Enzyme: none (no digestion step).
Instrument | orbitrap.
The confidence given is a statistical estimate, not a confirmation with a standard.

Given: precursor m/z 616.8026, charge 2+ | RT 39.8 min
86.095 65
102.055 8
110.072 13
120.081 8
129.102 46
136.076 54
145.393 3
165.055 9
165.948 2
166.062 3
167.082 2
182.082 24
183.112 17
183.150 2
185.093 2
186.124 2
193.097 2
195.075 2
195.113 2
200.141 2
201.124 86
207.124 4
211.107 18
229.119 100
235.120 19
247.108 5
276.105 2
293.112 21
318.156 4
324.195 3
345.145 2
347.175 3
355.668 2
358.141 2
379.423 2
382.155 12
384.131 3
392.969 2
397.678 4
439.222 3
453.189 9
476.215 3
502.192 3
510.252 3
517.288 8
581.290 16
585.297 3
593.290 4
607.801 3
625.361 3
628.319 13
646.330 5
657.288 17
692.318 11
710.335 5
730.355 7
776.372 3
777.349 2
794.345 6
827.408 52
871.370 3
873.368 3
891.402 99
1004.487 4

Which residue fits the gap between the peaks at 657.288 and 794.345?
With a residue mass of 137.059, histidine (H) matches the gap of 137.057.

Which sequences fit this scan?
EVIPHM(+15.99)AKEY [99%]

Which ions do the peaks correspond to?
b2 229.12, y7 891.40, a2 201.12, imm L/I 86.10, imm Y 136.08, y7-CH4SO 827.41, y1 182.08, y2-H2O 293.11, PH internal 235.12, b2-H2O 211.11, y5 657.29, PHM(+15.99)AK internal 581.29, imm H 110.07, PHM(+15.99) internal 382.16, PHM(+15.99)A internal 453.19, a1 102.06, y6-CH4SO 730.36, y6 794.35, y8 1004.49, y6++ 397.68, PH-CO internal 207.12, y5-CH4SO 593.29, M(+15.99)AK internal 347.18, M(+15.99)AKE internal 476.22, parent-H2O++ 607.80, y4 510.25, b3-H2O 324.20, y3 439.22, b7-H2O 776.37, AK internal 200.14

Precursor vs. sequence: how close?
Using the theoretical m/z of 616.8026, one obtains an error of -0.1 ppm.

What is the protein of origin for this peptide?
UDP-glucose:glycoprotein glucosyltransferase 2 (UGGT2, Q9NYU1), residues 1276 to 1285.

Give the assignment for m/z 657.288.
What appears at m/z 657.288 is y5, namely the last 5 residues (MAKEY), charge 1+.

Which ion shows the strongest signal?
m/z: 229.119 | Ion: b2 | Description: the first 2 residues (EV), charge 1+